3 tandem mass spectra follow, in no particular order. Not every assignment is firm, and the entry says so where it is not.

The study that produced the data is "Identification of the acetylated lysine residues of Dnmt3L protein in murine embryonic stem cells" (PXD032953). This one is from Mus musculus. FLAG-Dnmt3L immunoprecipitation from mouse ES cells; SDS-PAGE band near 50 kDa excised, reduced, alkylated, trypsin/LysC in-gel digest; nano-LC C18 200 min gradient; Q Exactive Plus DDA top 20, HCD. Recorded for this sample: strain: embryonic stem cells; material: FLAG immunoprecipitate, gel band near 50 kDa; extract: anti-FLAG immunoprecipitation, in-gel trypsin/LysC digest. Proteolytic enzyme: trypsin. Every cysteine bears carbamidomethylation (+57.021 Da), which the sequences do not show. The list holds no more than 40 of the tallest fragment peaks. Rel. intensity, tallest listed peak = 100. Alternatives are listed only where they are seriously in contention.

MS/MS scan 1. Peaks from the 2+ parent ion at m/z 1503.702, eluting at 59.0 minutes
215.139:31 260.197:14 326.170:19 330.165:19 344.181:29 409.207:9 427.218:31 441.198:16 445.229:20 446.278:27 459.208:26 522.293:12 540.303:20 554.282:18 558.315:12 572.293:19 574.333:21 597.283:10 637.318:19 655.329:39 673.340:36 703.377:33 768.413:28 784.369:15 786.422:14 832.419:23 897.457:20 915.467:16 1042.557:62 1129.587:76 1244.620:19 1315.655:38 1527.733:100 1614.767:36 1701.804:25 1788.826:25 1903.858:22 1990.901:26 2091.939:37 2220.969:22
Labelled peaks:
  260.197 y2 +LK
  446.278 y3 +W
  574.333 y4 +Q
  703.377 y5 +E
  832.419 y6 +E
  1042.557 y8 +PL
  1129.587 y9 +S
  1244.620 y10 +D
  1315.655 y11 +A
  1527.733 y13 +PD
  1614.767 y14 +S
  1701.804 y15 +S
  1788.826 y16 +S
  1903.858 y17 +D
  1990.901 y18 +S
  2091.939 y19 +T
  2220.969 y20 +E
  215.139 b2 +TL
  344.181 b3 +E
  445.229 b4 +T
  558.315 b5 +L
  673.340 b6 +D
  786.422 b7 +L
  915.467 b8 +E
  326.170 b3-H2O
  427.218 b4-H2O
  540.303 b5-H2O
  655.329 b6-H2O
  768.413 b7-H2O
  897.457 b8-H2O
  330.165 internal-TLD
  459.208 internal-ETLD
Proposed peptide: TLETLDLETSDSSSPDADSPLEEQWLK [99%]
Elemental formula: C128H200N30O53; Calculated mass: 3005.3877 Da

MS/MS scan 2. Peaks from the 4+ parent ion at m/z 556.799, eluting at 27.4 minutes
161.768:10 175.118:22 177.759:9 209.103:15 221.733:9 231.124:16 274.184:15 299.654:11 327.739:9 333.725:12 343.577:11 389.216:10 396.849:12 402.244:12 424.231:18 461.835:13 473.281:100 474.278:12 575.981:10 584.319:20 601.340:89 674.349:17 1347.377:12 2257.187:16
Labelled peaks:
  175.118 y1 +R
  274.184 y2 +V
  402.244 y3 +Q
  473.281 y4 +A
  601.340 y5 +Q
  424.231 b4
  674.349 b12^2+
  584.319 y5-NH3
  209.103 internal-HA
Proposed peptide: SKHAPLTPKEEEYLQAQVR [90%]
Elemental formula: C98H158N28O31; Calculated mass: 2223.1648 Da

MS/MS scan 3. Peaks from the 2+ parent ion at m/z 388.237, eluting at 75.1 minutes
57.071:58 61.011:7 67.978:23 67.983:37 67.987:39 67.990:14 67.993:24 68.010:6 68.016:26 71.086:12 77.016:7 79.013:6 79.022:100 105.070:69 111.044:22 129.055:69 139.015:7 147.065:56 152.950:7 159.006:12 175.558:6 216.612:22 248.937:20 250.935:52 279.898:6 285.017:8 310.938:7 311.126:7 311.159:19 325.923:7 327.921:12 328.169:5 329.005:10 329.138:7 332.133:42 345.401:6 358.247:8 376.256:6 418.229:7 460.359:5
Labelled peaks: none made
Proposed peptide: not identified